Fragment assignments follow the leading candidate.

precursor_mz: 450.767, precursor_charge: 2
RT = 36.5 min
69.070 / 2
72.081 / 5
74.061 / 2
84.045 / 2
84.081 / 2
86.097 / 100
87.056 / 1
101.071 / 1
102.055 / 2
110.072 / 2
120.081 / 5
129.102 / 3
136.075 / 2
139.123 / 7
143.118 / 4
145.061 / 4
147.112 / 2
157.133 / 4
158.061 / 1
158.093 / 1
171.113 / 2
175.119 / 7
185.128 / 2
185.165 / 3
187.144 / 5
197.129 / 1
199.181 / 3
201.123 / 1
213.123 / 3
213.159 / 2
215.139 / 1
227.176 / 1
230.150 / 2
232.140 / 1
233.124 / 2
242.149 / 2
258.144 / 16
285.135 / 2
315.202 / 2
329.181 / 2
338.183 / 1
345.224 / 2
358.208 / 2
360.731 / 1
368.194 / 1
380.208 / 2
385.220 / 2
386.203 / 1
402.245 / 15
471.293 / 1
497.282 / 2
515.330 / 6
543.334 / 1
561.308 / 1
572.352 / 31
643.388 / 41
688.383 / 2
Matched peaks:
175.12	y1 +R
345.22	y3 +GI
402.25	y4 +G
515.33	y5 +L
572.35	y6 +G
643.39	y7 +A
145.06	b2 +SG
258.14	b3 +I
329.18	b4 +A
386.20	b5 +G
158.09	y1-17
385.22	y4-17
368.19	b5-18
230.15	a3
358.21	a5
143.12	int. GI-28
157.13	int. IA-28
171.11	int. GI
185.13	int. IA
242.15	int. GIA
86.10	L/I immonium
Proposed peptide: SGIAGLGGIR
ID confidence: 99%
Monoisotopic mass: 899.5189 Da | Bond coverage: 7 of 9 | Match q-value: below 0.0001 | Protein match: Ras-like GTP-binding protein (SMACR_00945, A0A8S8ZUN2) | Location: 217-226 | Taxon: Sordaria macrospora | Measured neutral mass: 899.519 Da

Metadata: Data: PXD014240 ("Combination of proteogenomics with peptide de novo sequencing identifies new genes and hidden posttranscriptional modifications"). The biological source of the sample is Sordaria macrospora. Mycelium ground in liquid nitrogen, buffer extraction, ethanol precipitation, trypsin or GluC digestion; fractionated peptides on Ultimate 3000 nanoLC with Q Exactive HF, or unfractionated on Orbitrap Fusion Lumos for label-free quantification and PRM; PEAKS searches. The sample: strain: R19027 (wild type); genotype: wild type; genome: PRJNA391581; material: mycelium; time: 7 days; medium: BMM liquid medium; method: trypsin digestion, pH 8. Protease used: trypsin.